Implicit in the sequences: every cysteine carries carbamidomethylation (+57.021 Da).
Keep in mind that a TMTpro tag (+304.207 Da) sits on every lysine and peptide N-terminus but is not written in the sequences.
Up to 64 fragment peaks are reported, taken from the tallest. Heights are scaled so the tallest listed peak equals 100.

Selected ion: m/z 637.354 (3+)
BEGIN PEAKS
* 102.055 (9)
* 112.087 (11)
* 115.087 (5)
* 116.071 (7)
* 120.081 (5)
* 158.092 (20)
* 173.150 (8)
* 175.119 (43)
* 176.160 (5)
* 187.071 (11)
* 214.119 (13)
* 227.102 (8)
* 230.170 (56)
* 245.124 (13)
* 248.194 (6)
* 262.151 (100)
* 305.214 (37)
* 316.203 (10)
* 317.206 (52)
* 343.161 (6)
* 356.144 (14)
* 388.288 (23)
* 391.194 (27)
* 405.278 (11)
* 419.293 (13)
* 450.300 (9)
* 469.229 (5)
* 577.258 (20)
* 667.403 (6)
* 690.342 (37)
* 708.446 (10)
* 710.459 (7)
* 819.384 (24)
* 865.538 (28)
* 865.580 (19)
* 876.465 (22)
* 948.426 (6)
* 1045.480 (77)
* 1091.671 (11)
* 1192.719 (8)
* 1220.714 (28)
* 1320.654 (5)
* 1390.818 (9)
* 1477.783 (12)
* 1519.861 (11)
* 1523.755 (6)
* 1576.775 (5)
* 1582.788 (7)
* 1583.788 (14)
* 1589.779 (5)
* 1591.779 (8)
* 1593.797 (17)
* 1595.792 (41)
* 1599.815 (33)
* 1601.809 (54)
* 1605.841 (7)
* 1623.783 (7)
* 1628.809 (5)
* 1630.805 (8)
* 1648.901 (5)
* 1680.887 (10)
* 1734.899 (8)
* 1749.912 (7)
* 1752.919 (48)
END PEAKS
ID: QKPEEIGEESR, probability 99%
Formula: C69[13C]14H138N18[15N]4O28; Calculated mass: 1909.0402 Da; Matched intensity: 50%; Cleavages seen: 10 of 10; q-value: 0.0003
Peak annotations: 102.055 [imm. E]; 112.087 [imm. R-NH3]; 158.092 [y1-NH3]; 175.119 [y1]; 187.071 [int GE]; 227.102 [int PE]; 245.124 [y2-NH3]; 262.151 [y2]; 305.214 [whole tag]; 356.144 [int PEE]; 391.194 [y3]; 405.278 [a1]; 469.229 [int PEEI]; 577.258 [y5]; 667.403 [b6 2+]; 690.342 [y6]; 819.384 [y7]; 865.580 [b2]; 948.426 [y8]; 1045.480 [y9]; 1091.671 [b4]; 1192.719 [a5]; 1220.714 [b5]; 1390.818 [b7]; 1477.783 [y10]; 1519.861 [b8]; 1648.901 [b9]

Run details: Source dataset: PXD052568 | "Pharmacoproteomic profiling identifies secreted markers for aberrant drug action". Material from Homo sapiens was analysed. Proteolysis was carried out with trypsin.